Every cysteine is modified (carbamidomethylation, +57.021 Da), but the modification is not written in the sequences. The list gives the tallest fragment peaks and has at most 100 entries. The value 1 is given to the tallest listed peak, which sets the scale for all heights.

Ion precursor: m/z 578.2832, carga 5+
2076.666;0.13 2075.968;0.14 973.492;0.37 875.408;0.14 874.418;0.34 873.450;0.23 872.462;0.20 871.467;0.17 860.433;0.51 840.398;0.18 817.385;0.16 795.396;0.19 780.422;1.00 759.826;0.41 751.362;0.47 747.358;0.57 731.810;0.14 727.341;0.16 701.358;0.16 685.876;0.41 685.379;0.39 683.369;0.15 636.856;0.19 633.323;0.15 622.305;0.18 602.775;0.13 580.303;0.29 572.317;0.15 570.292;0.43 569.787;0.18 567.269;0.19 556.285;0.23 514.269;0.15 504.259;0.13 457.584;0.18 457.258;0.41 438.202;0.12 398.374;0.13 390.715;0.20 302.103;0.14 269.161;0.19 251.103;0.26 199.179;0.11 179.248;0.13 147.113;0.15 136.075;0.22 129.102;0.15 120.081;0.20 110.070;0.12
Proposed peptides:
  KKTEEEEVEGEDDPILEHPPENPVK	good
Elemental formula: C124H195N31O48
Monoisotopic mass: 2886.3771 Da
Error: +0.9 ppm
Matched intensity: 40%
Bond coverage: 9 of 24
Protein match: Protein IMPACT (Impact, Q5GFD9)
Residues: 128-152
Protein's organism: Rattus norvegicus
Stretches of unproven order: T3-E7, E9-D13, L16-H18, P20-V24
Peak assignments: [(110.070, "H immonium"), (129.102, "b2^2+"), (147.113, "y1"), (390.715, "y7^2+"), (438.202, "internal PPEN"), (457.258, "y12^3+"), (580.303, "y10^2+"), (636.856, "y11^2+"), (683.369, "y6"), (685.379, "y12^2+"), (685.876, "y12^2+ isotope"), (759.826, "b13^2+"), (780.422, "y7"), (874.418, "b7"), (973.492, "b8")]

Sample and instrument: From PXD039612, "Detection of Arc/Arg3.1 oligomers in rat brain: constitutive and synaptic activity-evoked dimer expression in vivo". Taxon: Rattus norvegicus. DSG-crosslinked tissue lysates immunoprecipitated (anti-Arc antibody or nanobody), SDS-PAGE, Coomassie-stained bands excised, in-gel trypsin digest; nanoLC C18 with Exploris 480, FAIMS (CV -45/-65 V), DDA. Proteins were subjected to digestion with trypsin. Acquired on Orbitrap Exploris 480 with HCD.